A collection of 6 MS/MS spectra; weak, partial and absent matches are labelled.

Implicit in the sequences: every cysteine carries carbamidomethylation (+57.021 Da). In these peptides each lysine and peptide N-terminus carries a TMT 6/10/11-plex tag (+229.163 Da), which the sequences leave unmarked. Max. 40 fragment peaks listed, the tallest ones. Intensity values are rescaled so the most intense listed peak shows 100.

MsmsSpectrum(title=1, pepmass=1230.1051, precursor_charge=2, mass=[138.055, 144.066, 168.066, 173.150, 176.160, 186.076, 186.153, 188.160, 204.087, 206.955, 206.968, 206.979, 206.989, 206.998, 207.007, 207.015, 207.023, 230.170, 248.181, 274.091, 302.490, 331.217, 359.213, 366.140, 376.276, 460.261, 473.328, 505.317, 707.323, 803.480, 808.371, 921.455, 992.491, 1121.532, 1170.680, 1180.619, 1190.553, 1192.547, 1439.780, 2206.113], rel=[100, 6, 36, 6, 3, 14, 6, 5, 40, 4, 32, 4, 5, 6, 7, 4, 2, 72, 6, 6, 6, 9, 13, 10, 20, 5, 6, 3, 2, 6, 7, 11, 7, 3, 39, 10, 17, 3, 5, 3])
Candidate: ETCSTLAES[+79.9663]PRNGLQEK picked at isotope +1 0.99
Assignments: 230.170 whole tag; 331.217 a1; 359.213 b1; 376.276 y1; 460.261 b2; 505.317 y2; 707.323 b4; 803.480 y5; 808.371 b5; 921.455 b6; 992.491 b7; 1121.532 b8; 1170.680 y8; 1180.619 parent-H3PO4++; 1190.553 b9-H3PO4; 1439.780 y11-H3PO4

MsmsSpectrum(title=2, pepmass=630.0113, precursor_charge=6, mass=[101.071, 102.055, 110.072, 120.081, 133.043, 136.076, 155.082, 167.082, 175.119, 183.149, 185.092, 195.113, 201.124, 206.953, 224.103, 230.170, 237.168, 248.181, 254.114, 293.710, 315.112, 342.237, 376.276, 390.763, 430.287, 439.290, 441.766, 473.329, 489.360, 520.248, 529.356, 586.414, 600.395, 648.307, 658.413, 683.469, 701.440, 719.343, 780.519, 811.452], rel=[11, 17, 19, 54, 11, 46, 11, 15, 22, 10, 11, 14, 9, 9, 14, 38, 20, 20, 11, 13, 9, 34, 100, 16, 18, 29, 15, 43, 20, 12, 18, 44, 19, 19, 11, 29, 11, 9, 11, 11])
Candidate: no reliable match

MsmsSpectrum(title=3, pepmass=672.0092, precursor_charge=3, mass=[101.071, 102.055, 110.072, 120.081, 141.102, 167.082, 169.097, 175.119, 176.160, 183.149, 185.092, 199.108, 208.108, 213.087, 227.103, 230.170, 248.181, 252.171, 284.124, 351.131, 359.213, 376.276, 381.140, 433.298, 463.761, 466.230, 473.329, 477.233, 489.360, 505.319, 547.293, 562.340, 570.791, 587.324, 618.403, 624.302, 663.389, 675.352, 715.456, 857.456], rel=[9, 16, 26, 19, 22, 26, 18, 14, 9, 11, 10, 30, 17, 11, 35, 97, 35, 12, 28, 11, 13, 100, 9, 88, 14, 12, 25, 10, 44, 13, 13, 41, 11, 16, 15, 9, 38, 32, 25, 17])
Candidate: ESTQLS[+79.9663]PADLTEGK 0.99
Assignments: 101.071 immonium Q; 102.055 immonium E; 230.170 whole tag; 284.124 internal PAD; 359.213 b1; 376.276 y1; 433.298 y2; 547.293 b3; 562.340 y3; 663.389 y4; 675.352 b4; 857.456 b6-H3PO4

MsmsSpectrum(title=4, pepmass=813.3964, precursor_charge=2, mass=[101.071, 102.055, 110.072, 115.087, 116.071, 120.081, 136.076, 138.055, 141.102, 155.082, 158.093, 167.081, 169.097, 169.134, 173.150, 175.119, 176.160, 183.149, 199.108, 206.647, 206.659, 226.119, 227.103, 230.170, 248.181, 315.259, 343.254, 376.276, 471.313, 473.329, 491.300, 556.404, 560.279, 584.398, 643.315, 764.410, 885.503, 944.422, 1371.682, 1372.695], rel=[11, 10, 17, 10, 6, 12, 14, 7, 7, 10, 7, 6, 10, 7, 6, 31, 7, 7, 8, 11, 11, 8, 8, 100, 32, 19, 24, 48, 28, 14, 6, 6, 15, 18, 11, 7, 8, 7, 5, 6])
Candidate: LQLWDT[+79.9663]AGQER 0.35; alternatively LQIWDT[+79.9663]AGQER 0.35; alternatively IQLWDT[+79.9663]AGQER 0.20; alternatively IQIWDT[+79.9663]AGQER 0.10
Assignments for the leading candidate: 101.071 immonium Q; 102.055 immonium E; 158.093 y1-NH3; 175.119 y1; 230.170 whole tag; 315.259 a1; 343.254 b1; 471.313 b2; 556.404 a3; 560.279 y5; 584.398 b3; 643.315 y6-H3PO4; 764.410 parent-H3PO4++; 885.503 b5; 944.422 y8-H3PO4

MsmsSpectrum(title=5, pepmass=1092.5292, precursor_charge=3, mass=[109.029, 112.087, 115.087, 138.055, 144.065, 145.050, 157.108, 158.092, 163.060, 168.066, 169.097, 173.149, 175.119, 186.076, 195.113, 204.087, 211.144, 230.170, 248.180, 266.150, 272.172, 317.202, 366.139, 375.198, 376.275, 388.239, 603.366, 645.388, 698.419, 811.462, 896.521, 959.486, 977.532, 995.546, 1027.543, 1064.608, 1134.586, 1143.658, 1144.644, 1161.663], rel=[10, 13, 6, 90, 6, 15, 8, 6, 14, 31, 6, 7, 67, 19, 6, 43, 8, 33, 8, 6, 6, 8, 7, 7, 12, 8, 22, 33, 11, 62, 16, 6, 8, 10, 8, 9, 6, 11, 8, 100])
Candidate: unidentified

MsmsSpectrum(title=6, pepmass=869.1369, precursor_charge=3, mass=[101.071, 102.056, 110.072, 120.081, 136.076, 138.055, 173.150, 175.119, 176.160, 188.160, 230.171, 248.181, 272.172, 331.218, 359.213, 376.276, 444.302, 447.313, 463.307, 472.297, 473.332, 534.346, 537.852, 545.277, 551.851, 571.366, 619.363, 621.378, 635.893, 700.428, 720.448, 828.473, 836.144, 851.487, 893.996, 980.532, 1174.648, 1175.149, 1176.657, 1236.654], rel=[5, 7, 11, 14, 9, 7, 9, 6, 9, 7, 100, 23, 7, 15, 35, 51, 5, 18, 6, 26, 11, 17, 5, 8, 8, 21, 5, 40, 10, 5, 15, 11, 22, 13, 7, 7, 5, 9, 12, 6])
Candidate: ELVSSKVS[+79.9663]GAQEMVSSAK picked at isotope +1 0.80; alternatively ELVS[+79.9663]SKVSGAQEMVSSAK picked at isotope +1 0.10; alternatively ELVSS[+79.9663]KVSGAQEMVSSAK picked at isotope +1 0.10
Assignments for the leading candidate: 101.071 immonium Q; 102.056 immonium E; 230.171 whole tag; 331.218 a1; 359.213 b1; 376.276 y1; 444.302 a2; 447.313 y2; 472.297 b2; 534.346 y3; 551.851 b6++; 571.366 b3; 621.378 y4; 635.893 b8-H3PO4++; 720.448 y5; 828.473 b12-H3PO4++; 836.144 parent-H3PO4+++; 851.487 y6; 893.996 b13-H3PO4++; 980.532 y7; 1236.654 y10

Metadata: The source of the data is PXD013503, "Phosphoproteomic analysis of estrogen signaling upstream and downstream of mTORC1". Sample from Homo sapiens. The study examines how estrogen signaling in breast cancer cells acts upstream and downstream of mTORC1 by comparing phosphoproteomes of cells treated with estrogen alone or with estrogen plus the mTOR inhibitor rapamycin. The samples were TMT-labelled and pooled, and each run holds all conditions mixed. The mass spectrometer used for acquisition was Q Exactive.